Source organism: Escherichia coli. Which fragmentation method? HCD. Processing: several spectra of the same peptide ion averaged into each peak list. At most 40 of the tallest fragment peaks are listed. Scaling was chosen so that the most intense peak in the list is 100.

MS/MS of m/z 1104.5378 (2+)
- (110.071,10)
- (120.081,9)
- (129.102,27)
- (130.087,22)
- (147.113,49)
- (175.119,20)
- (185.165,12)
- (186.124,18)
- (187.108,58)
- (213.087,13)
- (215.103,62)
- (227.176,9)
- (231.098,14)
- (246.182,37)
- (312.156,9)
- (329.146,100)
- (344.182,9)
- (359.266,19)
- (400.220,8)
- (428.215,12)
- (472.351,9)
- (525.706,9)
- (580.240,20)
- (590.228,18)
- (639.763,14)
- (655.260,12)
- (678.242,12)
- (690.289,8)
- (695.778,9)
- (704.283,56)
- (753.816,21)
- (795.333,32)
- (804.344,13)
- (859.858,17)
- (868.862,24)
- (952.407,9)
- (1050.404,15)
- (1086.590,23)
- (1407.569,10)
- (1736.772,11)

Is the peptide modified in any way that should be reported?
Yes, the peptide bears a potassium ion in place of a proton on D6.

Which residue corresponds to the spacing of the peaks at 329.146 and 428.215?
The gap comes to 99.069. The residue that fits is valine (V), residue mass 99.068.

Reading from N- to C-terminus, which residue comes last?
That is lysine (K).

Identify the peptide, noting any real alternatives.
- DVNVPDIGSDEVEVTEILVK, carrying a potassium ion in place of a proton (+37.956 Da) at an undetermined site	99%

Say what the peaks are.
129.10 is y1-H2O, 130.09 is y1-NH3, 147.11 is y1, 187.11 is a2, 213.09 is internal TE-H2O, 215.10 is b2, 227.18 is internal IL, 231.10 is internal TE, 246.18 is y2, 329.15 is b3, 344.18 is internal TEI, 359.27 is y3, 400.22 is a4, 428.22 is b4, 472.35 is y4, 1407.57 is b13

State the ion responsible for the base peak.
m/z 329.146: b3, the first 3 residues (DVN), charge 1+.